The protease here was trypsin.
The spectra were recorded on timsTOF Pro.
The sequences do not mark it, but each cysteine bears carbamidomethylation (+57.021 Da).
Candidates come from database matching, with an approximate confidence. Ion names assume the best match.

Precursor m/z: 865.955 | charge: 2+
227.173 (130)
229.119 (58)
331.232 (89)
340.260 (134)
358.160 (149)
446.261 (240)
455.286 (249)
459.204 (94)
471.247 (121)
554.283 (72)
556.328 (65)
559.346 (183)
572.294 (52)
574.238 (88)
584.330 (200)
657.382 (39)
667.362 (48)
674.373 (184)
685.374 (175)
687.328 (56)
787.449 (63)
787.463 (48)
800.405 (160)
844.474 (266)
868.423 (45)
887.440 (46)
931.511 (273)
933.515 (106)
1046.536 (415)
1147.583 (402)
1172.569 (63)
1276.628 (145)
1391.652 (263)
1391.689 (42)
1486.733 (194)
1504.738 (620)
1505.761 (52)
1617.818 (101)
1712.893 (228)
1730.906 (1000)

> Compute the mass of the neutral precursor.
Computed: 1729.895 Da. Method: (m/z − 1.00728) × 2.

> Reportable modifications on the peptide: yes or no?
No, there is none to report.

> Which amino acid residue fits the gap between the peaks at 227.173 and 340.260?
Taking the difference yields 113.087, in agreement with leucine or isoleucine (L/I), residue mass 113.084.

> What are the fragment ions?
| m/z | ion |
|---|---|
| 331.23 | y3 |
| 446.26 | y4 |
| 559.35 | y5 |
| 674.37 | y6 |
| 787.46 | y7 |
| 844.47 | y8 |
| 931.51 | y9 |
| 1046.54 | y10 |
| 1147.58 | y11 |
| 1276.63 | y12 |
| 1391.65 | y13 |
| 1504.74 | y14 |
| 1617.82 | y15 |
| 227.17 | b2 |
| 340.26 | b3 |
| 455.29 | b4 |
| 584.33 | b5 |
| 685.37 | b6 |
| 800.41 | b7 |
| 887.44 | b8 |
| 1172.57 | b11 |
| 687.33 | y13-H2O²⁺ |
| 1486.73 | y14-H2O |
| 667.36 | b6-H2O |
| 657.38 | a6 |
| 1730.91 | prec |
| 229.12 | internal LD |
| 358.16 | internal LDE |
| 471.25 | internal ILDE |

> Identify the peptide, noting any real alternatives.
LILDETDSGLDIDALK
Probability: 99%

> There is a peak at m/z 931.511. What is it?
The peak at m/z 931.511 is assigned to y9, which represents the last 9 residues (SGLDIDALK), charge 1+.